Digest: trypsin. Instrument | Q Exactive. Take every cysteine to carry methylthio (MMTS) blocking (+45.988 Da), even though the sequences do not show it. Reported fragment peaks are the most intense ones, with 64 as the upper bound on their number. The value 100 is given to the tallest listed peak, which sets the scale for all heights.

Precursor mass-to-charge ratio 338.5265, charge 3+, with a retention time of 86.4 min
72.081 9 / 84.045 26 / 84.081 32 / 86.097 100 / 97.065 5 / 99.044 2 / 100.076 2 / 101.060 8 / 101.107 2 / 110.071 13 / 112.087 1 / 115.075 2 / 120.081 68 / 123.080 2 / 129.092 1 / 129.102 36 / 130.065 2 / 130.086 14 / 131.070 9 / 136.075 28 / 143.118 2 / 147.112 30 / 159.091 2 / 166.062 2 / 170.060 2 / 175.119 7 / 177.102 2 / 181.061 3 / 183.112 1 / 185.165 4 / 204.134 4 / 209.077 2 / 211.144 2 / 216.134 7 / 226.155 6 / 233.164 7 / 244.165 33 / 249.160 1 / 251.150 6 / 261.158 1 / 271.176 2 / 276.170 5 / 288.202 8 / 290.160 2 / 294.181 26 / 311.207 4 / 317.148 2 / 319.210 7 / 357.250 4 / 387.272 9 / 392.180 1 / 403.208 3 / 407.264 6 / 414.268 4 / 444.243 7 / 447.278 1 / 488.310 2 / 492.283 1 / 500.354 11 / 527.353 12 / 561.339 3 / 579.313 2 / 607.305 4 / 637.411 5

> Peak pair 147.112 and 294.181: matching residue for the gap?
Delta = 147.069; match: phenylalanine (F) (residue mass 147.068).

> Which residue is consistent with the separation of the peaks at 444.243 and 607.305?
The step is 163.062; tyrosine (Y) has residue mass 163.063 and matches it.

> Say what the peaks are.
84.081 = immonium K-NH3 | 86.097 = immonium L/I | 101.107 = immonium K | 120.081 = immonium F | 129.102 = y1-H2O | 130.086 = y1-NH3 | 136.075 = immonium Y | 147.112 = y1 | 204.134 = y3²⁺ | 216.134 = b2 | 233.164 = internal IF-CO | 261.158 = internal IF | 276.170 = y2-H2O | 294.181 = y2 | 311.207 = b3-H2O | 392.180 = internal LDY | 407.264 = y3 | 444.243 = b4 | 579.313 = a5 | 607.305 = b5

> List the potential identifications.
SKLDYIFK
Posterior probability: 0.99

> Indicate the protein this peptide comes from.
Structural maintenance of chromosomes protein 1 (SMC1, P32908), residues 296 to 303.